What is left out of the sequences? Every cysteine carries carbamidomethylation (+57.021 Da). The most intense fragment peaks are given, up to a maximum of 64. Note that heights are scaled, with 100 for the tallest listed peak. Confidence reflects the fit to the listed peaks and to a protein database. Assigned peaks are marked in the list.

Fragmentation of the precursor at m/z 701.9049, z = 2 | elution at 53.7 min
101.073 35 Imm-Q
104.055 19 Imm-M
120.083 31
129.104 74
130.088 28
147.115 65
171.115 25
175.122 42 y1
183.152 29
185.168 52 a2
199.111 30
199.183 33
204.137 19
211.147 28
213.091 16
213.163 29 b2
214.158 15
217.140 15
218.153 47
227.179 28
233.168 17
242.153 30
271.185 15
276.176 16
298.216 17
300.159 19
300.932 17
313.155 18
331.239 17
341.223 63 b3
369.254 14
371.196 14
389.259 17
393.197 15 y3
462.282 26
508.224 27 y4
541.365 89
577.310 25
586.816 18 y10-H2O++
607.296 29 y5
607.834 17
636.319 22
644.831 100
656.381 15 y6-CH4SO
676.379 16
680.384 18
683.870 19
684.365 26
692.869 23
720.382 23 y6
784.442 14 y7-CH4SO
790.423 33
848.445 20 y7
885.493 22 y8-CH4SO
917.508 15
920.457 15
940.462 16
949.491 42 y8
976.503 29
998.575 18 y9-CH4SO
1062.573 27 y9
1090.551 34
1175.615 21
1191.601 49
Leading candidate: VIQLTQLVDAM[Oxidation]R
Posterior probability: 90%
Calculated monoisotopic mass: 1401.7650 Da
Mass error: +21.6 ppm
Intensity explained: 28%
Backbone bonds with an ion: 9 of 11
Neutral mass: 1401.795 Da
Stretches of unproven order: V1-I2, A10-M11
Further peaks fit a co-eluting peptide: IPTNWNVDMLAK, charge 2, m/z 701.37; its peaks: y1 = 147.115; b2 = 211.147; y2 = 218.153; y3 = 331.239; y4 = 462.282; y5 = 577.310; y6 = 676.379; y7 = 790.423; b8 = 940.462; y8 = 976.503; y9 = 1090.551; y10 = 1191.601

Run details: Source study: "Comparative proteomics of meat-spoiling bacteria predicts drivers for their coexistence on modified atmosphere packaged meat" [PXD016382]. Sample conditions: material: bacterial cells; medium: meat simulation medium; time: exponential growth phase. Proteins were digested with trypsin. Mass spectrometer Q Exactive HF-X, fragmentation HCD.